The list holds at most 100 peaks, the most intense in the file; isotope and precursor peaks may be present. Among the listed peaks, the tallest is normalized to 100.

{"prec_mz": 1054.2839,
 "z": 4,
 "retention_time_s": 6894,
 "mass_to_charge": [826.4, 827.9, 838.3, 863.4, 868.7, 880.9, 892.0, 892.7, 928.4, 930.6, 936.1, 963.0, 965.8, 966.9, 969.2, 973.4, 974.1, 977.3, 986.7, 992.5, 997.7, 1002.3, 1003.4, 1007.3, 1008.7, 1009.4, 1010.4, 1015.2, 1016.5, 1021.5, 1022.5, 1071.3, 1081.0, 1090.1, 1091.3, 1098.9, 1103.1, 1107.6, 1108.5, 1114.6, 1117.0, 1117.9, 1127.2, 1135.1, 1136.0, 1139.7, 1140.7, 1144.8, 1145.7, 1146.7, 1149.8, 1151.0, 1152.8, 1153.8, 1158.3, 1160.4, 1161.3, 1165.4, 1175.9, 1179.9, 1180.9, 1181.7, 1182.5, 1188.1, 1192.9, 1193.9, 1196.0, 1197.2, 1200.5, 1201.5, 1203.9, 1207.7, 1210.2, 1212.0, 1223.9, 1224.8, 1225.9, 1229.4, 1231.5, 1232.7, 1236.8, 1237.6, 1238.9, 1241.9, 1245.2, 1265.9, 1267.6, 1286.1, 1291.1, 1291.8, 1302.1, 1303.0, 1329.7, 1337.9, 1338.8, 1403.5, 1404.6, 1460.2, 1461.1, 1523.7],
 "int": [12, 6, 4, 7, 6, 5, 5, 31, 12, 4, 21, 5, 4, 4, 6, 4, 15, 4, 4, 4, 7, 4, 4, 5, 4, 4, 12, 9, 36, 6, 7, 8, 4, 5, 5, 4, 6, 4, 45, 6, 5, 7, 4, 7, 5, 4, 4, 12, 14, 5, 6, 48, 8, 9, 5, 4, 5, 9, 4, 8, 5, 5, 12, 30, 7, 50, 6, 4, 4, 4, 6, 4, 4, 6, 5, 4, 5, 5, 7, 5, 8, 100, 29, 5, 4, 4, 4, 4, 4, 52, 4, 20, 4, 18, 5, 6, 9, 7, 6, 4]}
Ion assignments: y9 at 986.7 | y21²⁺ at 1071.3 | y22²⁺ at 1152.8 | y26²⁺ at 1337.9 | y27³⁺ at 936.1 | y29³⁺ at 1016.5 | y32³⁺ at 1151.0 | b19²⁺ at 1145.7
Likeliest peptide: DNLYMQQFQQLMAQGNYSEAAKVAASSPRGILRTSQVI
ID confidence: 90%
Runners-up: n/a
Chemical formula: C182H293N53O58S2 | Mass error: +0.4 ppm | Explained intensity: 16% | Protein: Probable clathrin heavy chain (chc1, Q10161) | Residues: 359-396 | Protein's organism: Schizosaccharomyces pombe | Neutral mass: 4213.106 Da

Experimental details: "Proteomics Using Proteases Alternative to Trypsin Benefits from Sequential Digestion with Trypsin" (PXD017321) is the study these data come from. The sample originates from Schizosaccharomyces pombe OY26. MS/MS on LTQ Orbitrap Elite, fragmentation by CID. Fragment tolerance: 0.5 m/z.